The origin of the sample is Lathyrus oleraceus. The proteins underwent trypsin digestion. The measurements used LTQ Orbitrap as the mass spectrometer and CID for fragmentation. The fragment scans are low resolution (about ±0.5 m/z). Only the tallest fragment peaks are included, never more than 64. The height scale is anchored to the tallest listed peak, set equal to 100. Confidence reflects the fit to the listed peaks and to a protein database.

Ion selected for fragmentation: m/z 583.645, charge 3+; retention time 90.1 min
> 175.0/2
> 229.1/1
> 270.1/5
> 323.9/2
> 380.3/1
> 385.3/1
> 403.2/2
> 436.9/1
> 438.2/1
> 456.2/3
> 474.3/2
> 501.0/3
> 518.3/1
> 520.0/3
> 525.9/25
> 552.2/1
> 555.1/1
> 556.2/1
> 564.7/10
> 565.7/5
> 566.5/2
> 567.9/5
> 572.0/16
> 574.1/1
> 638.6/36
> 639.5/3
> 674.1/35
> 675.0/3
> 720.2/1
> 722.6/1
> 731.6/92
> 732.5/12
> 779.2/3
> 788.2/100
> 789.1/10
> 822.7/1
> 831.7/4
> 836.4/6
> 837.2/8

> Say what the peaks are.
[(323.9, "y6++"), (501.0, "y9++ +QIL"), (564.7, "y10++ +Q"), (638.6, "y11++ +F"), (674.1, "y12++ +A"), (731.6, "y13++ +D"), (788.2, "y14++ +L"), (525.9, "y14+++"), (831.7, "y15++ +S"), (403.2, "b4"), (474.3, "b5 +A"), (270.1, "b3-H2O"), (456.2, "b5-H2O")]

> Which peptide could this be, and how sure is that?
SSLDAFQQILKNEGAK - 0.99

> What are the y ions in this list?
y6, y9, y10, y11, y12, y13, y14 and y15.

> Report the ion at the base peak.
m/z 788.2 represents y14++, namely the last 14 residues (LDAFQQILKNEGAK), charge 2+.

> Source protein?
ADP/ATP translocase (KIW84_055775, A0A9D5AIV8, Pisum sativum), residues 325 to 340.

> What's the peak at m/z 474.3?
The peak at m/z 474.3 is b5: the first 5 residues (SSLDA), charge 1+.